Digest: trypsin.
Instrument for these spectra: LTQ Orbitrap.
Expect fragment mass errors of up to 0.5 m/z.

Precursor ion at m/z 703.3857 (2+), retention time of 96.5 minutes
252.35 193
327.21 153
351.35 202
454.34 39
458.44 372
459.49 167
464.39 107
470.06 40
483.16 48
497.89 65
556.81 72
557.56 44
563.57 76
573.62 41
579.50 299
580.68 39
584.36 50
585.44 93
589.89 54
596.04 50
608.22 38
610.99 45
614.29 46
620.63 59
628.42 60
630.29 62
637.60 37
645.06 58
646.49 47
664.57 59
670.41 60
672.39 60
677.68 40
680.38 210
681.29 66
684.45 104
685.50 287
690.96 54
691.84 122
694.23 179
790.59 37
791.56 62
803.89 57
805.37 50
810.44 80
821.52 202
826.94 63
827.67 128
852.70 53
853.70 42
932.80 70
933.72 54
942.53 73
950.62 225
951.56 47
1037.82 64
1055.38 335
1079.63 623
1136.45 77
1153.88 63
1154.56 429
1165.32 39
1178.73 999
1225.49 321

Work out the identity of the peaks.
- 252.35: y2
- 327.21: b3
- 351.35: y3
- 464.39: y4
- 579.50: y5
- 580.68: y5+i
- 585.44: b5
- 589.89: y10^2
- 646.49: y11^2
- 680.38: b6-H2O
- 694.23: precursor-H2O^2
- 810.44: b7-NH3
- 821.52: y7
- 827.67: b7
- 942.53: b8
- 950.62: y8
- 951.56: y8+i
- 1055.38: b9
- 1079.63: y9
- 1154.56: b10
- 1178.73: y10
- 1225.49: b11

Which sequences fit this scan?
{"NIVEEIEDLVAR(+6)": 0.99}

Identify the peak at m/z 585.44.
m/z 585.44 is assigned as b5, that is, the first 5 residues (NIVEE), charge 1+.

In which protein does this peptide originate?
Dolichyl-diphosphooligosaccharide--protein glycosyltransferase subunit 2 (Rpn2, Q9DBG6), residues 179 to 190.

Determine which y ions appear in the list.
y2, y3, y4, y5, y7, y8, y9, y10 and y11.

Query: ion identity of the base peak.
m/z 1178.73 is due to y10, that is, the last 10 residues (VEEIEDLVAR), charge 1+.